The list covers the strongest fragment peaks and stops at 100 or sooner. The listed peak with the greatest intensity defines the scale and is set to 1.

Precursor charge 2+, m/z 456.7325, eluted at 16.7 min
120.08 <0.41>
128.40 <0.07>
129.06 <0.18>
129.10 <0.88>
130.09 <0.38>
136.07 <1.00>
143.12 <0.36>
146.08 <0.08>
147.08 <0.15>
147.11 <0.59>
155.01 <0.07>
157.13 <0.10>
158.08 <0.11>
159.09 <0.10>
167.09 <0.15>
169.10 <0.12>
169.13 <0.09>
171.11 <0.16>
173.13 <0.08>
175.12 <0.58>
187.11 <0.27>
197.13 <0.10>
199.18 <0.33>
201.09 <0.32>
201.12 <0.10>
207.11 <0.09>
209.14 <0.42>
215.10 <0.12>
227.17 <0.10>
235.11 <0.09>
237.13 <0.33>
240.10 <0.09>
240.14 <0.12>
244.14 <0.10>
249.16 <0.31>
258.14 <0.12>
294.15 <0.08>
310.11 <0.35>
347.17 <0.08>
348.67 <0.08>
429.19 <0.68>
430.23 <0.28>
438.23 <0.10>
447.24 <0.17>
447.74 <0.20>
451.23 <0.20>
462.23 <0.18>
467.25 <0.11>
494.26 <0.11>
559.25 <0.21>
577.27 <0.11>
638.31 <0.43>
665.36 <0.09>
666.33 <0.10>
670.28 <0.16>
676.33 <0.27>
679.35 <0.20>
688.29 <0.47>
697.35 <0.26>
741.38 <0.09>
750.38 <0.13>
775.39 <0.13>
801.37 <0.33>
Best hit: HVVDWEK (high)
Modified residues: none | Formula: C42H61N11O12 | Precursor error: +0.4 ppm | Explained intensity: 27% | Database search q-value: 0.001 | Source protein: Ribosomal protein L13 (mrpl-13, Q95QL2) | Protein's organism: Caenorhabditis elegans | Neutral mass: 911.450 Da | Residues the ladder does not order: V3-D4, W5-E6
Matched peaks:
129.10: y1-H2O
130.09: y1-NH3
147.11: y1
159.09: imm W
209.14: a2
237.13: b2
258.14: y2-H2O
451.23: b4
462.23: y3
559.25: y4-H2O
676.33: y5
775.39: y6

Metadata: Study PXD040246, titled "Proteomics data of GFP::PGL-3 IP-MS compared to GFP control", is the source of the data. The sample analysed here came from Caenorhabditis elegans. Sample conditions: material: embryos; treatment: heat stress (26 °C); extract: GFP-Trap immunoprecipitation. The proteins underwent trypsin digestion. Note that the data were acquired on Orbitrap Exploris 480 with HCD fragmentation.